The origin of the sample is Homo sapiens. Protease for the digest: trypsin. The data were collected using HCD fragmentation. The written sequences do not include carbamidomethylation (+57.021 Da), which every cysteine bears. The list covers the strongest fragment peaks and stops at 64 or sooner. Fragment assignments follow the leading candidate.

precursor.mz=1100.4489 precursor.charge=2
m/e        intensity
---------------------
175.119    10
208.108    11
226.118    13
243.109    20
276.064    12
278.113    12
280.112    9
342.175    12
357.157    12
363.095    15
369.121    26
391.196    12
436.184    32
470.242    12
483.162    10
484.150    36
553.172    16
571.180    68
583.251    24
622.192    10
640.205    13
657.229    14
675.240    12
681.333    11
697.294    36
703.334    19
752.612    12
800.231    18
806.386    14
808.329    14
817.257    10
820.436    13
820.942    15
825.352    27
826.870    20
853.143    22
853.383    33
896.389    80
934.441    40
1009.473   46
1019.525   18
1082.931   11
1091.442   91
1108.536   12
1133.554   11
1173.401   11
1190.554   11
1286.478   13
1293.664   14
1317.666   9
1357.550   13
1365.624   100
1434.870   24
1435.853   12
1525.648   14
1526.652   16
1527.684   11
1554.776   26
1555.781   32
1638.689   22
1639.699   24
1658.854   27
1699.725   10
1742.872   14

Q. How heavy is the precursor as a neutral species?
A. Neutral mass: 2198.883 Da; formula: (m/z − 1.00728) × 2.

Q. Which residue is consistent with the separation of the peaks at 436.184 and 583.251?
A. A residue mass of 147.068, that of phenylalanine (F), matches the observed gap of 147.067.

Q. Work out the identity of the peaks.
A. b2-H2O = 208.108 | b2 = 226.118 | int QN = 243.109 | int CD = 276.064 | int PCV = 357.157 | int CDS = 363.095 | b3-NH3 = 369.121 | y3 = 436.184 | int PCVI = 470.242 | b4-H2O = 483.162 | b4-NH3 = 484.150 | b5-NH3 = 571.180 | y4 = 583.251 | b6-H2O = 657.229 | b6 = 675.240 | y5 = 697.294 | y6-NH3 = 808.329 | b7-H2O = 817.257 | y6 = 825.352 | y7 = 896.389 | y8 = 1009.473 | p-H2O 2+ = 1091.442 | y9 = 1108.536 | b10-H2O = 1173.401 | y11 = 1365.624 | y12 = 1525.648 | y12 isotope = 1526.652 | y14 = 1699.725

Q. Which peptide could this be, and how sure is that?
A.
1. QPCDSSCPCVIAQNFCEK	99%